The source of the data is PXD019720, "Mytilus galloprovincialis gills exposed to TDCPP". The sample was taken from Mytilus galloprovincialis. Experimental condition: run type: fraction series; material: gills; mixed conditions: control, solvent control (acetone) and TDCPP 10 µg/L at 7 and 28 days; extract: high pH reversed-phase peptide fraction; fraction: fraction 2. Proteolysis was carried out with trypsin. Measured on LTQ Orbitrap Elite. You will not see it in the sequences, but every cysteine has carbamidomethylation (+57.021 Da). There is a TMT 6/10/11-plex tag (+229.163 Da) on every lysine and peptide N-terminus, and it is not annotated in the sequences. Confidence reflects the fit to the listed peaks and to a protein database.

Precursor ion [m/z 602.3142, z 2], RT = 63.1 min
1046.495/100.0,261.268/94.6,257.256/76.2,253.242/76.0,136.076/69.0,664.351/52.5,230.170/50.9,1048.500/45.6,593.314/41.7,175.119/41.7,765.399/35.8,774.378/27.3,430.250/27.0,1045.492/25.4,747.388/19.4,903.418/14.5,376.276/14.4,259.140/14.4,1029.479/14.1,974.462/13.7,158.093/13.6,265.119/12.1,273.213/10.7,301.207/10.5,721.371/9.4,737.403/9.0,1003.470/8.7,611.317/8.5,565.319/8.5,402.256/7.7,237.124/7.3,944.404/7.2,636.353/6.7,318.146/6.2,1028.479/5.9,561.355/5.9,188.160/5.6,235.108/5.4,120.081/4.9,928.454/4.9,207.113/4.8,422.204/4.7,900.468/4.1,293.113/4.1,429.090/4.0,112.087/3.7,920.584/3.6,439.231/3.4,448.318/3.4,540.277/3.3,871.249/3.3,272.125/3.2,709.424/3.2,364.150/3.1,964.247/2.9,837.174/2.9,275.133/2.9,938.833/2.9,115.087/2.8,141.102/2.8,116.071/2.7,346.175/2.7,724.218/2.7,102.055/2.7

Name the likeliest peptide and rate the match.
- AEYATYTR, probability 99%

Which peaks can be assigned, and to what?
175.119: y1 | 439.231: y3 | 540.277: y4 | 611.317: y5 | 774.378: y6 | 903.418: y7 | 301.207: b1 | 430.250: b2 | 593.314: b3 | 664.351: b4 | 765.399: b5 | 928.454: b6 | 158.093: y1-NH3 | 259.140: y2-NH3 | 422.204: y3-NH3 | 747.388: b5-H2O | 273.213: a1 | 402.256: a2 | 565.319: a3 | 636.353: a4 | 737.403: a5 | 900.468: a6 | 364.150: int(EYA) | 102.055: immonium E | 112.087: immonium R-NH3 | 136.076: immonium Y | 230.170: cleaved tag

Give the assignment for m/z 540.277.
For m/z 540.277, the assignment is y4: the last 4 residues (TYTR), charge 1+.

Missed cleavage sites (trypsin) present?
Count: 0.

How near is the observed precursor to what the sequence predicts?
The calculated m/z is 602.3140, so the error is +0.3 ppm.